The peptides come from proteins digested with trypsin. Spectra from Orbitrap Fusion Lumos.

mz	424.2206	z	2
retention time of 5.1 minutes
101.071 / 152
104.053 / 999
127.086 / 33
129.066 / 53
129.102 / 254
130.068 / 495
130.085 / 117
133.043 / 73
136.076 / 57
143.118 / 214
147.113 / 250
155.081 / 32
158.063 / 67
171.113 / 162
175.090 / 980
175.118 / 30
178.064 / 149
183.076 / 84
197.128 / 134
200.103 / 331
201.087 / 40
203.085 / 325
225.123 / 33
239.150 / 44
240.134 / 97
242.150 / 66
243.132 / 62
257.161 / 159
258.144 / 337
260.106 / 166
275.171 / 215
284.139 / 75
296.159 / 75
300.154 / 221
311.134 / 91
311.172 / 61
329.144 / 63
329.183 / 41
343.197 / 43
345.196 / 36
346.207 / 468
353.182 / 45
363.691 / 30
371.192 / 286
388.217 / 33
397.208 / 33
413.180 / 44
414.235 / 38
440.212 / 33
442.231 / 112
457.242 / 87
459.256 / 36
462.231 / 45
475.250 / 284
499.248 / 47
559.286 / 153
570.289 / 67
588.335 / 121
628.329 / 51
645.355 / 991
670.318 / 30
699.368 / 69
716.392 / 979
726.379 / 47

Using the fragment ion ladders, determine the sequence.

Given a precursor m/z of 424.2206 and a charge of 2+, the neutral mass equals 846.427 Da.

Series: y; read from: C-terminus; start: water plus a proton (19.018):
y1 147.113: +128.095 = K
y2 275.171: +128.058 = Q
y3 346.207: +71.036 = A
y4 475.250: +129.043 = E
y5 588.335: +113.085 = L/I
y6 645.355: +57.020 = G
y7 716.392: +71.037 = A
From the final y ion to the full peptide (MH+): 131.04 = M

b ions, from the N-terminus, starting at a proton (1.007):
b2 203.085: +202.078 = maybe A + M, or D + S, or T + T; order not shown
b3 260.106: +57.021 = G

Matched peptide: MAGLEAQK. Calculated mass: 846.427 Da. Caveat: nothing in these steps tells L from I.

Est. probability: 99%
Peak identities: 101.071 imm Q, 104.053 imm M, 129.066 int. AG, 129.102 y(1)-H2O, 130.085 y(1)-NH3, 143.118 int. GL-CO, 147.113 y(1), 171.113 int. GL, 175.090 a(2), 183.076 int. EA-H2O, 200.103 int. AQ, 201.087 int. EA, 203.085 b(2), 225.123 int. LE-H2O, 242.150 int. AGL, 243.132 int. LE, 257.161 y(2)-H2O, 258.144 y(2)-NH3, 260.106 b(3), 275.171 y(2), 300.154 int. GLE, 311.134 int. EAQ-H2O, 329.144 int. EAQ, 329.183 y(3)-NH3, 346.207 y(3), 371.192 int. AGLE, 442.231 int. LEAQ, 457.242 y(4)-H2O, 475.250 y(4), 588.335 y(5), 628.329 y(6)-NH3, 645.355 y(6), 699.368 y(7)-NH3, 716.392 y(7)